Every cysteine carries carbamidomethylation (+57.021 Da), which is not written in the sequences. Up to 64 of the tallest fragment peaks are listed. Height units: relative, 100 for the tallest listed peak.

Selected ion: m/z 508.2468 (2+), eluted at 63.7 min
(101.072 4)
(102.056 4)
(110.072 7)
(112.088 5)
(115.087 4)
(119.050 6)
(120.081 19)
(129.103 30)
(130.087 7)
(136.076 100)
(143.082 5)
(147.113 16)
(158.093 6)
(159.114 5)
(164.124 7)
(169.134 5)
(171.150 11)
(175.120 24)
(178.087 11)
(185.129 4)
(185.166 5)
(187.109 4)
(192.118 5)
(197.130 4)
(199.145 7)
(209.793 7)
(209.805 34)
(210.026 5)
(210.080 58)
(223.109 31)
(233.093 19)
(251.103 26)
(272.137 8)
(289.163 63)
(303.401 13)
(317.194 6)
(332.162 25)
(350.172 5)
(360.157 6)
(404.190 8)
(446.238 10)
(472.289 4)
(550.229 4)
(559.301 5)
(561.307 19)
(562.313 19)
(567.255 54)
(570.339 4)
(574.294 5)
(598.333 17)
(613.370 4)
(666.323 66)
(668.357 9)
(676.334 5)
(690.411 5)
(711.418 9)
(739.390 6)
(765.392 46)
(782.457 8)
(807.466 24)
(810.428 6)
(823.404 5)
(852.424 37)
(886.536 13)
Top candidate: YSVVYDNR (prob. 0.99)
Modified residues: none | Chemical formula: C45H66N12O15 | Monoisotopic mass: 1014.4771 Da | Precursor mass error: +2.0 ppm | Explained intensity: 55% | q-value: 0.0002 | Protein: SAM50-like protein CG7639 (CG7639, Q9V784) | Measured neutral mass: 1014.479 Da | Order taken from the database: none
Annotation: 112.088: imm. R-NH3, 136.076: imm. Y, 158.093: y1-NH3, 159.114: internal SV-CO, 171.150: internal VV-CO, 175.120: y1, 187.109: internal SV, 199.145: internal VV, 223.109: a2, 233.093: b2-H2O, 251.103: b2, 272.137: y2-NH3, 289.163: y2, 332.162: b3-H2O, 350.172: b3, 404.190: y3, 550.229: y4-NH3, 567.255: y4, 666.323: y5, 765.392: y6, 852.424: y7

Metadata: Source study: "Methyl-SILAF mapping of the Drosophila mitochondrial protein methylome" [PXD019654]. Taxonomy: Drosophila melanogaster. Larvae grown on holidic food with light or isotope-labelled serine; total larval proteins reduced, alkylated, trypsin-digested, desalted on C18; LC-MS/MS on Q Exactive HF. The protease here was trypsin. Which fragmentation method? HCD.